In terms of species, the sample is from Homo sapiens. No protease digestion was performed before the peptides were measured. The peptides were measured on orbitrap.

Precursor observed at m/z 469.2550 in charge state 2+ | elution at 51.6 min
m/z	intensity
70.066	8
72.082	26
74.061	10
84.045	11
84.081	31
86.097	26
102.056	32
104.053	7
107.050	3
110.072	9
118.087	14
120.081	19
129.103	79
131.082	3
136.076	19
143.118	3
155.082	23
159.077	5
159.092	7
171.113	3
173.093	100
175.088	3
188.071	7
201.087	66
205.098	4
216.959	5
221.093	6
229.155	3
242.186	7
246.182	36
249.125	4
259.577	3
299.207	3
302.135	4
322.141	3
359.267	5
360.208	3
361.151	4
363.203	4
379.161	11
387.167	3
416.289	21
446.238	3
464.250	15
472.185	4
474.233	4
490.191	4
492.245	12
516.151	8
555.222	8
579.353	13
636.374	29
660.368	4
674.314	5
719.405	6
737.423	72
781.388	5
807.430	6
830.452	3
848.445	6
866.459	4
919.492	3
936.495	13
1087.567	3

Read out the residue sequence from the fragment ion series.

The precursor has m/z 469.2550 and charge 2+, which gives a neutral mass of 936.495 Da.

The y series goes from the C-terminus, and its starting value is water plus a proton (19.018):
y1 118.087: +99.069 = V
y2 246.182: +128.095 = K
y3 359.267: +113.085 = L/I
y4 416.289: +57.022 = G
y5 579.353: +163.064 = Y
y6 636.374: +57.021 = G
y7 737.423: +101.049 = T
y8 866.459: +129.036 = E
The gap from the last y ion to the whole peptide (MH+) is 71.04, which corresponds to A

Starting from a proton (1.007), the b series reads from the N-terminus:
b2 201.087: +200.080 = possibly A + E, or C + P (order not shown)
b3 302.135: +101.048 = T

Assigned peptide AETGYGLKV, theoretical mass 936.492 Da. The steps do not tell L from I, so the letters chosen there are not shown by the ladders.

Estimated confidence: 0.99
Interpreted peaks: {"y1": 118.087, "y2": 246.182, "y3": 359.267, "y4": 416.289, "y5": 579.353, "y6": 636.374, "y7": 737.423, "y8": 866.459, "b2": 201.087, "b3": 302.135, "y2-NH3": 229.155, "y7-H2O": 719.405, "y7-H2O 2+": 360.208, "b7-H2O": 674.314, "a2": 173.093, "int. TG-CO": 131.082, "int. GL-CO": 143.118, "int. TG": 159.077, "int. GL": 171.113, "int. GY": 221.093, "int. LK": 242.186, "int. GLK": 299.207, "int. TGY": 322.141, "int. TGYG": 379.161, "immonium V": 72.082, "immonium T": 74.061, "immonium E-H2O": 84.045, "immonium K-NH3": 84.081, "immonium L/I": 86.097, "immonium E": 102.056, "immonium Y": 136.076}